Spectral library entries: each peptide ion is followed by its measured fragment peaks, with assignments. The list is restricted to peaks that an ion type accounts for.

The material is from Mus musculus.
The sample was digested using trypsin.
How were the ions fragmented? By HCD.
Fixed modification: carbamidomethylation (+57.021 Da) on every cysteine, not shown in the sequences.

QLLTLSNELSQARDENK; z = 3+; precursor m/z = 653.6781
[
101.071 0.20 (a1)
129.102 0.50 (y1-H2O)
130.086 0.22 (y1-NH3)
147.113 0.29 (y1)
187.144 0.75 (int. LT-CO)
197.129 1.00 (int. LT-H2O)
202.082 0.31 (int. SN)
214.155 0.86 (a2)
215.139 0.45 (int. LT)
224.139 0.59 (b2-H2O)
225.123 0.10 (b2-NH3)
242.150 0.30 (b2)
244.093 0.17 (int. NE)
261.156 0.26 (y2)
331.125 0.27 (int. SNE)
337.223 0.10 (b3-H2O)
338.207 0.21 (b3-NH3)
355.233 0.10 (b3)
357.177 0.09 (int. NEL)
372.188 0.09 (y3-H2O)
439.255 0.21 (b4-NH3)
695.830 0.34 (y12++)
732.362 0.23 (y6)
752.373 0.19 (y13++)
802.898 0.10 (y14++)
881.473 0.10 (b8-H2O)
930.426 0.23 (y8-NH3)
947.455 0.62 (y8)
1060.532 0.32 (y9)
]
ID confidence: 99%